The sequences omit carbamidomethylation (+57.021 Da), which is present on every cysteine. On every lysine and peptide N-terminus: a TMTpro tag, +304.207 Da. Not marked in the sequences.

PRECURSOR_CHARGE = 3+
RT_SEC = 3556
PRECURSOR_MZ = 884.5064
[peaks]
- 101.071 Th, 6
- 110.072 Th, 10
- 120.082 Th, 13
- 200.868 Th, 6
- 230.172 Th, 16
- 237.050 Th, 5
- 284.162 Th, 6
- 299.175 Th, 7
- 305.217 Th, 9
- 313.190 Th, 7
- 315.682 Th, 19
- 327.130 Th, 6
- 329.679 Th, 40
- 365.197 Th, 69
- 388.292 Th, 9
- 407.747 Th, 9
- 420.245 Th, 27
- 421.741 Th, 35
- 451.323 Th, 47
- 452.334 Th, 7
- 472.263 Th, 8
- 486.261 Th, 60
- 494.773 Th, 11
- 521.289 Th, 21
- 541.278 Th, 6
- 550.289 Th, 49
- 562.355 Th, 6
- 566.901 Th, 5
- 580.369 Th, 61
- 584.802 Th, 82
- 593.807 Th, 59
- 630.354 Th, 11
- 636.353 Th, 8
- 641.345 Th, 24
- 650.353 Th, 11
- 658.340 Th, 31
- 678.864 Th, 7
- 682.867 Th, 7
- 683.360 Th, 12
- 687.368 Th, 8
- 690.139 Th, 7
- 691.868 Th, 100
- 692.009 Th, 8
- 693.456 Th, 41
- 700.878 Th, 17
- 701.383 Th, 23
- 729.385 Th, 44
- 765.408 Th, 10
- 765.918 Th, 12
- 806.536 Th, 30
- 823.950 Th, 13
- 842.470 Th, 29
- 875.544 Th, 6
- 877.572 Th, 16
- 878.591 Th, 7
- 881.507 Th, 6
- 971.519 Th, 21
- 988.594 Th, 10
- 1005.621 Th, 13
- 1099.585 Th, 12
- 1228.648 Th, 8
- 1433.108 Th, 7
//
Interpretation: DTHALEQSLTFVQALIEK
Probability: 99%
Modified residues: only the fixed ones
Formula: C107[13C]14H197N25[15N]4O36
Theoretical neutral mass: 2650.4827 Da
Error: +5.5 ppm
Bond coverage: 16 of 17
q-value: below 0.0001
Observed mass: 2650.497 Da
Order not shown by the fragments: F11-V12
Matched peaks:
Q immonium: 101.071
H immonium: 110.072
F immonium: 120.082
int VQA: 299.175
tag ion: 305.217
int QAL: 313.190
b3++: 329.679
b4++: 365.197
b1: 420.245
b5++: 421.741
y1: 451.323
b6++: 486.261
b2: 521.289
b7-H2O++: 541.278
b7++: 550.289
y2-H2O: 562.355
y2: 580.369
b8-H2O++: 584.802
b8++: 593.807
a3: 630.354
b9-H2O++: 641.345
b9++: 650.353
b3: 658.340
b10-H2O++: 691.868
y3: 693.456
b10++: 700.878
b10++ isotope: 701.383
b4: 729.385
b11-H2O++: 765.408
y4: 806.536
b12++: 823.950
b5: 842.470
y5: 877.572
b6: 971.519
y6-NH3: 988.594
y6: 1005.621
b7: 1099.585

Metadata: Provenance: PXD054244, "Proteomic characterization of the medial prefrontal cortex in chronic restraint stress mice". Origin (species): Mus musculus. Chronic restraint stress was used to model depression in mice, and proteins of the medial prefrontal cortex were compared between stressed and control mice by TMT-labelled quantitative proteomics. Differential proteins were analysed for functional enrichment, pointing to synaptic function, autophagy and Wnt2b/beta-catenin signalling. Sample details: material: medial prefrontal cortex. Proteins were digested with trypsin. Tandem mass spectra were obtained on Orbitrap Fusion Lumos.